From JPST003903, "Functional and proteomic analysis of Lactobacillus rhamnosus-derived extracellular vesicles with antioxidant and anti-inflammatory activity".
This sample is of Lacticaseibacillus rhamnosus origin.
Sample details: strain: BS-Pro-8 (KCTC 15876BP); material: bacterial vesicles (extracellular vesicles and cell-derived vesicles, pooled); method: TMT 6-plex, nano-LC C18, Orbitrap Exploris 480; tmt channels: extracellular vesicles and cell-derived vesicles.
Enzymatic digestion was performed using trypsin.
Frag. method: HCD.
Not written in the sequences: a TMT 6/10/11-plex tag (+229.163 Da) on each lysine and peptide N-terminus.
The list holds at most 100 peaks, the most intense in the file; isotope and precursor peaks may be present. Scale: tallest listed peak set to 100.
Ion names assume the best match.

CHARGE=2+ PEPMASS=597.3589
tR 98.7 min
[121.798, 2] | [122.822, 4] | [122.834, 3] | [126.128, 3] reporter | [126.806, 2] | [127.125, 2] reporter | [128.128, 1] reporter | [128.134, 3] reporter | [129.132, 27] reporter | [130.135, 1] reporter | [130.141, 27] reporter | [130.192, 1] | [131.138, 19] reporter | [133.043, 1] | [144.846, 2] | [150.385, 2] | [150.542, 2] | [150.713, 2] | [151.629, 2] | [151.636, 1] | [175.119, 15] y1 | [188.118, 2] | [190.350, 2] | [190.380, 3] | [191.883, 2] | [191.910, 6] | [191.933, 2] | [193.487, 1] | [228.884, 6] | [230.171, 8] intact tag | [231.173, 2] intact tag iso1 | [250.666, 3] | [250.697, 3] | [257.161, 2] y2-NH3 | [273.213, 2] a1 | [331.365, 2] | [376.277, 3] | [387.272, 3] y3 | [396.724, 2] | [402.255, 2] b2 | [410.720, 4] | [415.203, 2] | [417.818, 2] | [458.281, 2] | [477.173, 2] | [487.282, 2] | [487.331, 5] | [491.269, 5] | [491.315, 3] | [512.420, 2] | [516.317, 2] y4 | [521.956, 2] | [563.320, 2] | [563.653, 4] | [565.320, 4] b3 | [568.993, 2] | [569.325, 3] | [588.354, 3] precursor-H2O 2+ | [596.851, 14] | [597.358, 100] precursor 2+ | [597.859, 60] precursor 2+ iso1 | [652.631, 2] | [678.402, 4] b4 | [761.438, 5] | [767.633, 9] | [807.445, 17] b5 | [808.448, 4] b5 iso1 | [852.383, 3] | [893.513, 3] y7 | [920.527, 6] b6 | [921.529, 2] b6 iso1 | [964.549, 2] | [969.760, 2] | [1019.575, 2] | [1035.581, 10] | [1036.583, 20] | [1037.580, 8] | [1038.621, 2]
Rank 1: ATYLEIVR
ID confidence: 0.99
PTMs: only the fixed ones; Chemical formula: C52[13C]4H93N12[15N]O15; Error: +1.2 ppm; Share of listed intensity explained: 64%